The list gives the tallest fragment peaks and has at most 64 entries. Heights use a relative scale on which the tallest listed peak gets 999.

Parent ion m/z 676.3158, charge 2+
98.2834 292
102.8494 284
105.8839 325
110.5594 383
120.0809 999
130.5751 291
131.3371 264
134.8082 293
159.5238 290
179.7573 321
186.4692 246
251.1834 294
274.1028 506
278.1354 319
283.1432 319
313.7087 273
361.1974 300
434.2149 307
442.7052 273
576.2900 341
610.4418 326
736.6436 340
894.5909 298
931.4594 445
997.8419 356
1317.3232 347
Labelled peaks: y2 361.1974, y7 931.4594, b3 274.1028, F immonium 120.0809
Interpretation: TGDFDELNVWR (prob. 90%)
Calculated mass: 1350.6204 Da | Matched intensity: 25% | Cleavages seen: 3 of 10 | Species: Sparus aurata

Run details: The sample was obtained from Sparus aurata. Sample conditions: material: liver; trial: net handling; time: 45 days. Protease for the digest: trypsin. Instrument = Q Exactive.